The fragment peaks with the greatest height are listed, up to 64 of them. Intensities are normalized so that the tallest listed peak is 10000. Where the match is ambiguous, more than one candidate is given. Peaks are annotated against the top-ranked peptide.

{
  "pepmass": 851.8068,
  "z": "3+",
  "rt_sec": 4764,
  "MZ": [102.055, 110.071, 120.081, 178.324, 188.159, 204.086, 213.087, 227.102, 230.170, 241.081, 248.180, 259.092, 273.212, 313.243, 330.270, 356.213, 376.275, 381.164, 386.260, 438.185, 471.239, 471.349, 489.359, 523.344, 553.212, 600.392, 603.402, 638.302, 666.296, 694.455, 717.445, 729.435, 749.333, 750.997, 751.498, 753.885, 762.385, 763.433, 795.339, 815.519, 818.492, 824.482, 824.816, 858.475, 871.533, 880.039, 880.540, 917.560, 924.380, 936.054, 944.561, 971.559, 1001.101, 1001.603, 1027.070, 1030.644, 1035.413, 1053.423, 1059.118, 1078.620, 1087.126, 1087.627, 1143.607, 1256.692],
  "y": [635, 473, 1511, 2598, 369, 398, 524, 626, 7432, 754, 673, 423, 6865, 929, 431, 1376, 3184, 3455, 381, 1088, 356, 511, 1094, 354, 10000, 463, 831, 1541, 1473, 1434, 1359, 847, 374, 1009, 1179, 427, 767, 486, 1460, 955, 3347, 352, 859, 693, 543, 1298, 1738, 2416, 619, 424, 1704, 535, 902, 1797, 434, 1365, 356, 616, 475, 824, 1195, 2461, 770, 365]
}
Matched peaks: b3 = 553.212 | cleaved tag = 230.170 | b1 = 381.164 | y5 = 818.492 | y1 = 376.275 | y15^2+ M+1 = 1087.627 | y6 = 917.560 | y13^2+ M+1 = 1001.603 | y11^2+ M+1 = 880.540 | y12^2+ = 944.561 | a4 = 638.302 | b4 = 666.296 | b5 = 795.339 | y8^2+ = 694.455 | y7 = 1030.644 | y4 = 717.445 | y11^2+ = 880.039 | y15^2+ = 1087.126 | y9^2+ M+1 = 751.498 | y2 = 489.359 | b2 = 438.185 | y9^2+ = 750.997 | y10^2+ = 815.519 | y13^2+ = 1001.101 | int(EELK(+229.16)) = 729.435 | y3 = 603.402 | y15-NH3^2+ = 1078.620 | b9^2+ = 762.385 | int(EE-H2O) = 241.081 | imm(E) = 102.055 | b6 = 924.380 | b7 = 1053.423 | y11-NH3^2+ = 871.533 | y2-H2O = 471.349 | int(ELK(+229.16)) = 600.392 | y12-NH3^2+ = 936.054 | int(EE) = 259.092 | b7-H2O = 1035.413
Call: (+229.16)-C(+47.98)GDLEEELK(+229.16)IVTNNLK(+229.16) (confidence 0.90)
Modifications: a TMT 6/10/11-plex tag on the N-terminus, trioxidation on C1, a TMT 6/10/11-plex tag on K9 and a TMT 6/10/11-plex tag on K16; Formula: C101[13C]12H192N23[15N]3O37S; Theoretical neutral mass: 2552.3976 Da; Error: +0.4 ppm; Matched intensity: 73%; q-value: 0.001; Protein's organism: Mus musculus; Residues whose order the peaks leave open: none

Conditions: The biological source of the sample is Mus musculus. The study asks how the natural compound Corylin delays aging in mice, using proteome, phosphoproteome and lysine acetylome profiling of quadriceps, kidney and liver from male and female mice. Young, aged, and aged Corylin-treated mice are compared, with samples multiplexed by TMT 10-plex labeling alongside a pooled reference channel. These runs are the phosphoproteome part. Conditions of this sample: strain: C57BL/6J; material: quadriceps muscle; extract: TiO2 phosphopeptide enrichment (acetyl-lysine flow-through); sex: female; mixed groups: young, aged, aged + Corylin, pooled reference. Proteins were subjected to digestion with trypsin. Analysis was carried out on Orbitrap Fusion Lumos.